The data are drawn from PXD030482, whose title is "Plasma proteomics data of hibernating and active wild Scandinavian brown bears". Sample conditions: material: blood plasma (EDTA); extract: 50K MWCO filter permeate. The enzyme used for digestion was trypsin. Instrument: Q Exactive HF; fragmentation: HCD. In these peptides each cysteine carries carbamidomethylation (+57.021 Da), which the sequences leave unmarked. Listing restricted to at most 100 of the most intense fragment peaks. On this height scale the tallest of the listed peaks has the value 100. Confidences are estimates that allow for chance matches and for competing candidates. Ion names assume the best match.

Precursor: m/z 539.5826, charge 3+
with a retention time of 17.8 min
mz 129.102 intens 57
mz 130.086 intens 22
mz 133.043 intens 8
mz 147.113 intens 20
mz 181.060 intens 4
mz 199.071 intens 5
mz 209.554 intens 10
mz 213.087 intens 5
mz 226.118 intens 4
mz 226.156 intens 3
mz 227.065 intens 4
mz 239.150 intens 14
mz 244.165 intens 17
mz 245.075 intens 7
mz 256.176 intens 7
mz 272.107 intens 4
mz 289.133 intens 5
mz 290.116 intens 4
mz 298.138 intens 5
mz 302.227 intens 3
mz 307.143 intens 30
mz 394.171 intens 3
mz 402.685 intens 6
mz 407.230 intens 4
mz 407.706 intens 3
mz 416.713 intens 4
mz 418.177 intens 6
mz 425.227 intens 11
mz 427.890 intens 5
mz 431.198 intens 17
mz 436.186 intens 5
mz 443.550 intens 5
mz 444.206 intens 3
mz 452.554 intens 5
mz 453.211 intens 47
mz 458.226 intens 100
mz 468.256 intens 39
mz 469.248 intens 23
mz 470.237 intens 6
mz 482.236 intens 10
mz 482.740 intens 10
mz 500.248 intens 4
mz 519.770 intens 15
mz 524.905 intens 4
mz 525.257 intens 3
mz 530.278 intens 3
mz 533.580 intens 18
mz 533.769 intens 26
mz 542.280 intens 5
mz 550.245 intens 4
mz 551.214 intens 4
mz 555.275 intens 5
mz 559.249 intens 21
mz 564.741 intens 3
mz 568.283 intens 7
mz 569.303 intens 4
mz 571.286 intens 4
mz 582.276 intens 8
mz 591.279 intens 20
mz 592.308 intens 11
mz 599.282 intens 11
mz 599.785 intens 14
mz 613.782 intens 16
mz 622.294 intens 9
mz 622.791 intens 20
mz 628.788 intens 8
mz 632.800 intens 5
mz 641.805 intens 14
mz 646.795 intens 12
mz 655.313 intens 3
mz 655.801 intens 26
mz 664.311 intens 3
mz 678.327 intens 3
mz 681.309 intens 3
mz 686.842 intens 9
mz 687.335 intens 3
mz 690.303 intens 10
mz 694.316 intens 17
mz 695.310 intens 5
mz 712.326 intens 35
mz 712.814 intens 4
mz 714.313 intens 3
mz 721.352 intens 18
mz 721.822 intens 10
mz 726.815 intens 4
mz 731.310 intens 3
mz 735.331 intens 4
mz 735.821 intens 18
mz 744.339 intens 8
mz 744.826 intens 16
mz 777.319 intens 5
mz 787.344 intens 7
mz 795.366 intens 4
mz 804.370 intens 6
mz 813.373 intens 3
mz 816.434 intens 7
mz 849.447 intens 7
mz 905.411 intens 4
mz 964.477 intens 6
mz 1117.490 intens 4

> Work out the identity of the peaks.
129.102 -> y1-H2O; 130.086 -> y1-NH3; 133.043 -> C(cam) immonium; 147.113 -> y1; 213.087 -> int(PD); 227.065 -> b2-H2O; 245.075 -> b2; 256.176 -> int(VR); 289.133 -> y2-H2O; 290.116 -> y2-NH3; 307.143 -> y2; 394.171 -> y6-NH3++; 402.685 -> y6++; 418.177 -> y3-H2O; 436.186 -> y3; 444.206 -> y7-H2O++; 453.211 -> y7++; 458.226 -> y11+++; 468.256 -> int(DVRP); 470.237 -> int(RPDT); 482.236 -> b4-H2O; 500.248 -> b4; 525.257 -> b9-NH3++; 533.580 -> p-H2O+++; 533.769 -> b9++; 550.245 -> y9-H2O++; 551.214 -> y4; 559.249 -> y9++; 582.276 -> b10-H2O++; 591.279 -> b10++; 628.788 -> y10-NH3++; 646.795 -> b11-H2O++; 655.801 -> b11++; 678.327 -> y11-NH3++; 686.842 -> y11++; 694.316 -> b6-H2O; 695.310 -> b6-NH3; 712.326 -> b6; 726.815 -> b12-H2O++; 735.331 -> y12-H2O++; 735.821 -> b12++; 744.339 -> y12++; 787.344 -> y6-NH3; 795.366 -> b7-H2O; 804.370 -> y6; 813.373 -> b7; 905.411 -> y7; 1117.490 -> y9

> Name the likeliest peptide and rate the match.
1. EDVRPDTPRDECK [0.99]